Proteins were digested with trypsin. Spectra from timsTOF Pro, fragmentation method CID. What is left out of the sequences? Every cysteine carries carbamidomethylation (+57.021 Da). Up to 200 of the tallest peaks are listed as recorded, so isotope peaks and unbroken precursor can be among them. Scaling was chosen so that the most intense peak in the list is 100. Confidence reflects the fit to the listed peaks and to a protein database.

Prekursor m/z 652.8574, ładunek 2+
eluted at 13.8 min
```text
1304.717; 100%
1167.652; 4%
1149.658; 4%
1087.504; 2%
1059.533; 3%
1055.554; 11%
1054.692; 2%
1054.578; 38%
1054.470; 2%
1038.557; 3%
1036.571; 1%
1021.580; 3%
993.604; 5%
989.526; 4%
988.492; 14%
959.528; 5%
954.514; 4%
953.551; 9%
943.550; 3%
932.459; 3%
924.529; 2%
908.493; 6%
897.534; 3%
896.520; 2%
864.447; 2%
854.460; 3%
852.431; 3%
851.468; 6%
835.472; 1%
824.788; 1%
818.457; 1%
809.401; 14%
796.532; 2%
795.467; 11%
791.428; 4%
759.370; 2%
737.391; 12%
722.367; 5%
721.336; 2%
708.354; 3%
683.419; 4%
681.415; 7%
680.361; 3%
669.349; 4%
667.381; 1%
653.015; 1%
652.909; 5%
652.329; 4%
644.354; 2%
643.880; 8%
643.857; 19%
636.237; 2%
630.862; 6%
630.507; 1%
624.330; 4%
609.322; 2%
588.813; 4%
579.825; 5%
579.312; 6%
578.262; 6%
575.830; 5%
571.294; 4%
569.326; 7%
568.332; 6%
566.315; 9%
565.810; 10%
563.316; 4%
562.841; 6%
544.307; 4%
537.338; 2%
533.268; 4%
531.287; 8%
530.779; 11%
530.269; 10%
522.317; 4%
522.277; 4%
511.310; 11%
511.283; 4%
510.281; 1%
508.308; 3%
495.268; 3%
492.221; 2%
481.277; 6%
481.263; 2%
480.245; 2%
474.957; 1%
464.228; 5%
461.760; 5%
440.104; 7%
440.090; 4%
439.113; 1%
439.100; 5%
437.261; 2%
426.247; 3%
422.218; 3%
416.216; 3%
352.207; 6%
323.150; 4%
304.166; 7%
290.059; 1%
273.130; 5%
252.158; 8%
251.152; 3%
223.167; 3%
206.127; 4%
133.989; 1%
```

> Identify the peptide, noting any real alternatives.
  HITGTNIGGHAVK | 0.99

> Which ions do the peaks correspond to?
251.152 is b2; 530.269 is b11^2; 568.332 is y6; 571.294 is b12-NH3^2; 643.857 is prec-H2O^2; 644.354 is prec-H2O^2 isotope; 681.415 is y7; 737.391 is b7; 988.492 is b10; 1036.571 is y11-H2O; 1054.578 is y11; 1059.533 is b11; 1149.658 is y12-H2O; 1167.652 is y12; 1304.717 is prec

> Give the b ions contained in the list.
b2, b7, b10 and b11.

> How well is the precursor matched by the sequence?
The m/z calculates to 652.8571, so the error is +0.4 ppm.

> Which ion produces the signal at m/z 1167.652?
m/z 1167.652 is labelled y12, which refers to the last 12 residues (ITGTNIGGHAVK), charge 1+.

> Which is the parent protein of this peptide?
Cathepsin B-like protease 2 (CATHB2, Q93VC9), residues 280 to 292 (not unique: other genes encoding it, 1).